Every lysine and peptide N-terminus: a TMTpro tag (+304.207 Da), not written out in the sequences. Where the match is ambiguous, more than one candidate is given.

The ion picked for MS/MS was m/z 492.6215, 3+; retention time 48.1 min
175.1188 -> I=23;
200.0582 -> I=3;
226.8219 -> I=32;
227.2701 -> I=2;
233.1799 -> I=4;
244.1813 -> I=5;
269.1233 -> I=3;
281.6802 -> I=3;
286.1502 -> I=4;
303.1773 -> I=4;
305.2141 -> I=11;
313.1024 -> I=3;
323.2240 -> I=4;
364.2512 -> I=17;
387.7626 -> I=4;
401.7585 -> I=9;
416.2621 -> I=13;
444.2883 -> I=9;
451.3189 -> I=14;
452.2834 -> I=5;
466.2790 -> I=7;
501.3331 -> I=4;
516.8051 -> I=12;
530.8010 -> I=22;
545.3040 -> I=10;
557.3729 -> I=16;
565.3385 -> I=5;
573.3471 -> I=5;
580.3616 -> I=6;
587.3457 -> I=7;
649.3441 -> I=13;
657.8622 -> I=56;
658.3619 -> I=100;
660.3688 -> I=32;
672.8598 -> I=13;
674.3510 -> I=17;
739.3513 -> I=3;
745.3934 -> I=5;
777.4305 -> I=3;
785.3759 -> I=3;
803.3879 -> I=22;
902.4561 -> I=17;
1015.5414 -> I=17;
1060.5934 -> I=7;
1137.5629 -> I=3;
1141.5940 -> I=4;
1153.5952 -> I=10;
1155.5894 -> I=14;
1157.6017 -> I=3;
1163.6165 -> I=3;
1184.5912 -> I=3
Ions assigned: [(175.1188, "y1"), (303.1773, "y2"), (416.2621, "y3"), (545.3040, "y4"), (674.3510, "y5"), (803.3879, "y6"), (902.4561, "y7"), (1015.5414, "y8"), (401.7585, "b4++"), (466.2790, "b5++"), (1060.5934, "b6"), (530.8010, "b6++"), (587.3457, "b7++"), (286.1502, "y2-NH3"), (785.3759, "y6-H2O"), (557.3729, "b2-NH3"), (305.2141, "whole tag")]
Best candidate: RIVEEELQR (99%)
Molecular formula: C57[13C]7H111N17[15N]2O20; Calculated mass: 1474.8428 Da; Error: -0.1 ppm; Matched intensity: 34%; Bond coverage: 8 of 8; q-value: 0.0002; Neutral mass: 1474.843 Da

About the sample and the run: Digestion protease: trypsin. Measurements were performed with Orbitrap Fusion Lumos as the instrument.